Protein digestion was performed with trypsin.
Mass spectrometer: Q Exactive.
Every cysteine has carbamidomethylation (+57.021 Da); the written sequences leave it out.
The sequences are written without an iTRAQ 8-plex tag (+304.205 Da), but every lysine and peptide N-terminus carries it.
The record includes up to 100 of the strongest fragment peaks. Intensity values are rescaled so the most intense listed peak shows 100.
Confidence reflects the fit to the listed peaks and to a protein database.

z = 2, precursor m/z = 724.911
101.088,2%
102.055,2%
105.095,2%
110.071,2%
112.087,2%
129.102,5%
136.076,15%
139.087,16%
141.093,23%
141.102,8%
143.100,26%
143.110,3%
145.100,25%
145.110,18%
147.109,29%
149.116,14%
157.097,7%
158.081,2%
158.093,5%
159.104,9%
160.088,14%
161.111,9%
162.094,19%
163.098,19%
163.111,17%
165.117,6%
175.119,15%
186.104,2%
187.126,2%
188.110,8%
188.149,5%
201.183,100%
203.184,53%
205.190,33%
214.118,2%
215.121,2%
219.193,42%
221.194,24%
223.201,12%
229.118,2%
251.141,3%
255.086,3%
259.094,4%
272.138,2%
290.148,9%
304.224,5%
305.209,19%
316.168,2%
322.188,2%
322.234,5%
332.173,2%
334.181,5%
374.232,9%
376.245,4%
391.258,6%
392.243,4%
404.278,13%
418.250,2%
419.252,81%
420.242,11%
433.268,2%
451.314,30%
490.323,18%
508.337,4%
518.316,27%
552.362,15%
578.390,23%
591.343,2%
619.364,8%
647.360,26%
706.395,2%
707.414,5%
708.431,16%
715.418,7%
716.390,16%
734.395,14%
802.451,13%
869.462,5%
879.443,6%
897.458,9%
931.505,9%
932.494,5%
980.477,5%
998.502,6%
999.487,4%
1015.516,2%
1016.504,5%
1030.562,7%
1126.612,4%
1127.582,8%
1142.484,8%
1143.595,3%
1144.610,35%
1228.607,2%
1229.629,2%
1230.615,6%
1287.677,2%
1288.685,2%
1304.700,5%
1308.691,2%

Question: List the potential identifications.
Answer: NVESYTK - 0.99

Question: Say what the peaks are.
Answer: 451.314: y1, 552.362: y2, 715.418: y3, 802.451: y4, 931.505: y5, 1030.562: y6, 419.252: b1, 518.316: b2, 647.360: b3, 734.395: b4, 897.458: b5, 998.502: b6, 879.443: b5-H2O, 980.477: b6-H2O, 391.258: a1, 490.323: a2, 619.364: a3, 706.395: a4, 869.462: a5, 716.390: precursor-NH3++, 102.055: Imm-E, 136.076: Imm-Y, 305.209: tag ion

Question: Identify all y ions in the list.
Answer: y1, y2, y3, y4, y5 and y6.